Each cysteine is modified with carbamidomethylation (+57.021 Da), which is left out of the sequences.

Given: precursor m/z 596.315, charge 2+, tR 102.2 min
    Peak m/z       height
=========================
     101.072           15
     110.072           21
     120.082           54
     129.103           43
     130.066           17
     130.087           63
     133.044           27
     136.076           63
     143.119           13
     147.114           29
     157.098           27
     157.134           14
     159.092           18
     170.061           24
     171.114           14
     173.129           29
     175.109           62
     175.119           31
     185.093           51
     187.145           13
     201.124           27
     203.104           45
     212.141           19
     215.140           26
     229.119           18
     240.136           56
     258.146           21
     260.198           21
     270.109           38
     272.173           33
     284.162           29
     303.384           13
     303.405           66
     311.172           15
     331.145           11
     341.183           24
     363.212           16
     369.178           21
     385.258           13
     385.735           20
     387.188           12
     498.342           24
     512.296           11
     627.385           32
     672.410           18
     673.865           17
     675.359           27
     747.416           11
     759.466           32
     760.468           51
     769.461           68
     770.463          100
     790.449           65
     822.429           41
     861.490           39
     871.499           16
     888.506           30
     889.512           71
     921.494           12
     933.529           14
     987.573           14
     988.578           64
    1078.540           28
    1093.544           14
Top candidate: LGCAYELIPR
ID confidence: very high, 99%
Molecular formula: C53H86N14O15S
Calculated mass: 1190.6118 Da
Share of listed intensity explained: 20%
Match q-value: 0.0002
Order taken from the database: none
Matched peaks: 790.45: y6+; 136.08: imm. Y; 861.49: y7+; 272.17: y2+; 627.39: y5+; 175.12: y1+; 1078.54: y9+; 133.04: imm. C(cam); 498.34: y4+; 171.11: b2+; 385.26: y3+; 143.12: a2+; 331.15: b3+

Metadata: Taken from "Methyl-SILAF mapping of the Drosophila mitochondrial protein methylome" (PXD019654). The origin of the sample is Drosophila melanogaster. Digestion: trypsin. Precursors were fragmented using HCD.